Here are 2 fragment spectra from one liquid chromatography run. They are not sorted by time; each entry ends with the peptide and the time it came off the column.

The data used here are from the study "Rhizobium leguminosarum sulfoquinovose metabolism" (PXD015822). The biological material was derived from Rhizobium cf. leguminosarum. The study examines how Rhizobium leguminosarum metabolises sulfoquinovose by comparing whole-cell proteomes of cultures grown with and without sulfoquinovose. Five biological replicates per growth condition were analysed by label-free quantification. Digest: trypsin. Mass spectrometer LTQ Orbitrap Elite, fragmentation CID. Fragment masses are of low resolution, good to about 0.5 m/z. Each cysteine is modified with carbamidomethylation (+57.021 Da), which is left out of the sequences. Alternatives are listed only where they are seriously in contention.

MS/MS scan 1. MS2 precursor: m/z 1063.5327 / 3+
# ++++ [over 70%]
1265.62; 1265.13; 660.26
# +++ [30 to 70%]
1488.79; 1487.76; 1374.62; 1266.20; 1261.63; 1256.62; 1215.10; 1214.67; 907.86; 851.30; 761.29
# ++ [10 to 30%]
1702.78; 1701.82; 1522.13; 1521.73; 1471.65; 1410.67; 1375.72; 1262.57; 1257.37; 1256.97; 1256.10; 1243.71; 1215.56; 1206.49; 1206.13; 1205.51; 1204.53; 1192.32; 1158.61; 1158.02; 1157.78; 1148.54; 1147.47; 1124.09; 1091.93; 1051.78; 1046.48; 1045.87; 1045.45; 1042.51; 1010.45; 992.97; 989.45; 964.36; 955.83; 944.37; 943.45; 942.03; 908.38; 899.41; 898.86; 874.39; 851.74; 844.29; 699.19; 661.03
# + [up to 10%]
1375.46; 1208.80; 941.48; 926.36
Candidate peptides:
  KASEDALEVINGFLPETLGGSADLTPSNNTK	secure
Fragment ions:
* 660.26 = y6
* 761.29 = y7
* 844.29 = b8
* 851.30 = y17 2+
* 874.39 = y8
* 898.86 = b17-H2O 2+ or y18-H2O 2+
* 907.86 = y18 2+ or b17 2+
* 926.36 = b9-NH3
* 943.45 = b9
* 944.37 = b9 isotope
* 964.36 = b18 2+
* 989.45 = y9
* 992.97 = b19 2+
* 1010.45 = y20 2+
* 1042.51 = y10-H2O
* 1147.47 = y11
* 1158.02 = b23 2+
* 1204.53 = y12
* 1205.51 = b24-H2O 2+
* 1215.10 = b24 2+
* 1256.10 = b25-H2O 2+
* 1261.63 = y13
* 1262.57 = y13 isotope
* 1265.62 = b25 2+
* 1374.62 = y14 or b13
* 1471.65 = b29 2+
* 1487.76 = b14
* 1488.79 = b14 isotope
* 1521.73 = b30 2+ or y30-H2O 2+
* 1701.82 = y17
* 1702.78 = y17 isotope
Recorded at 102.4 min

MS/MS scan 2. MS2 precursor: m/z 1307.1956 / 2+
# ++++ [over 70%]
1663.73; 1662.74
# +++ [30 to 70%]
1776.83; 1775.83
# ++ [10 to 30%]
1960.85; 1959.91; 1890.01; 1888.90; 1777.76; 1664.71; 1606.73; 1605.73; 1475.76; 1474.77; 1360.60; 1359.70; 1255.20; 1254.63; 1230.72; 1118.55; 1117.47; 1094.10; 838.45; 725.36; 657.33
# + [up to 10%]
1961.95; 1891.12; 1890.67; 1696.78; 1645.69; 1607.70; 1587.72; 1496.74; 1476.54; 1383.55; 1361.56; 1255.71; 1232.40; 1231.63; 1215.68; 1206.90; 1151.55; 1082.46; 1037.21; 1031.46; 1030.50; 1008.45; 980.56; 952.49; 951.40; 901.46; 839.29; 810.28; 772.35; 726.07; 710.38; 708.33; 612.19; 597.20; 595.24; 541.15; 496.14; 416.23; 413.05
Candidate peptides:
  ALQDIIAILGMDELSEEDKIAVAR	secure
Fragment ions:
* 416.23 = y4
* 541.15 = b5
* 657.33 = y6
* 708.33 = b7-NH3
* 725.36 = b7
* 772.35 = y7
* 838.45 = b8
* 839.29 = b8 isotope
* 901.46 = y8
* 951.40 = b9
* 952.49 = b9 isotope
* 1008.45 = b10
* 1030.50 = y9
* 1031.46 = y9 isotope
* 1037.21 = y19 2+
* 1117.47 = y10
* 1118.55 = y10 isotope
* 1230.72 = y11
* 1231.63 = y11 isotope
* 1254.63 = b12
* 1359.70 = y12
* 1360.60 = y12 isotope
* 1383.55 = b13
* 1474.77 = y13
* 1475.76 = y13 isotope
* 1496.74 = b14
* 1587.72 = y14-H2O
* 1605.73 = y14
* 1606.73 = y14 isotope
* 1645.69 = y15-NH3
* 1662.74 = y15
* 1663.73 = y15 isotope
* 1775.83 = y16
* 1776.83 = y16 isotope
* 1888.90 = y17
* 1890.01 = y17 isotope
* 1959.91 = y18
* 1960.85 = y18 isotope
Recorded at 113.1 min